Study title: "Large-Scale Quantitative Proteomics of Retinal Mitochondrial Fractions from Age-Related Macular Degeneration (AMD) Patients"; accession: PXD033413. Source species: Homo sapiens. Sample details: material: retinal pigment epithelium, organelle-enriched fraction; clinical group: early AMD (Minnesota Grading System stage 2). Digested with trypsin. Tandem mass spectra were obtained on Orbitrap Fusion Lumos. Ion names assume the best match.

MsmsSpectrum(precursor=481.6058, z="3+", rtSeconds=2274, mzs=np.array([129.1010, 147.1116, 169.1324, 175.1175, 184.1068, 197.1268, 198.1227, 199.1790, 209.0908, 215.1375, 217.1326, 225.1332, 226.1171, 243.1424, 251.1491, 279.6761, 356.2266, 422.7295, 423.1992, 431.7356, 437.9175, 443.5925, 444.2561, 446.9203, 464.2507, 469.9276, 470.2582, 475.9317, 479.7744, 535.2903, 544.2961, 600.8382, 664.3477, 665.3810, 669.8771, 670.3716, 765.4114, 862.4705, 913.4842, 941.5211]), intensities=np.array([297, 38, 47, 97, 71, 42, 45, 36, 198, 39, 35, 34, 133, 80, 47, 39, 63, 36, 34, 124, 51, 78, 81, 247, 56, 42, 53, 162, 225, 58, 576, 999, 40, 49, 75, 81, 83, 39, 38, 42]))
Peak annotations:
175.1175 y1
225.1332 b2-H2O
226.1171 b2-NH3
243.1424 b2
279.6761 y4++
356.2266 b3
443.5925 y11+++
444.2561 y7++
470.2582 int IENL
475.9317 precursor-NH3+++
479.7744 y8++
535.2903 y9-H2O++
544.2961 y9++
600.8382 y10++
941.5211 y8-NH3
Interpretation: NKLEASIENLRR
Probability correct: 99%
Modifications: none
Formula: C60H107N21O20
Cleavages seen: 7 of 11
Protein's organism: Homo sapiens
Residues whose order the peaks leave open: S6-E8, N9-R11